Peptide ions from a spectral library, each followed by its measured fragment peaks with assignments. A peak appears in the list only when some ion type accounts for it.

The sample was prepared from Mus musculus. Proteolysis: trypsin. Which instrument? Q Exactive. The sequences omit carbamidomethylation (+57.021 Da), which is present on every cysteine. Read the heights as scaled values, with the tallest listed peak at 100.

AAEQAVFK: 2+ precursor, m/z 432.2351
101.0713	17	immonium Q
102.0553	32	immonium E
115.0868	100	a2
120.0809	37	immonium F
129.1023	49	y1-H2O
130.0863	35	y1-NH3
143.0815	50	b2
147.1127	46	y1
173.0920	15	internal-AE-CO
200.1027	11	internal-QA
201.0868	10	internal-AE
240.0978	27	internal-EQ-H2O
258.1082	13	internal-EQ
276.1707	9	y2-H2O
294.1811	57	y2
299.1712	12	internal-QAV
311.1346	40	internal-AEQ-H2O
329.1451	27	internal-AEQ
393.2494	12	y3
400.1828	10	b4
464.2865	18	y4
575.3184	10	y5-NH3
592.3463	9	y5
703.3755	6	y6-H2O
721.3870	11	y6
792.4233	6	y7
Chance of being right: 0.99

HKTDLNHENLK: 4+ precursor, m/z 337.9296
102.0553	11	immonium E
110.0715	100	immonium H
129.1022	30	y1-H2O
130.0862	19	y1-NH3
147.1126	13	y1
226.0821	3	internal-EN-H2O
241.6210	3	b4++
244.0925	4	internal-EN
248.1502	4	b2-H2O
249.1339	3	b2-NH3
252.1087	3	internal-NH
260.1966	3	y2
266.1609	6	b2
363.1410	2	internal-NHE-H2O
367.2076	2	b3
381.1513	4	internal-NHE
423.7137	5	b7++
482.2355	3	b4
485.2729	2	y4-H2O
709.3611	2	b6
Chance of being right: 0.99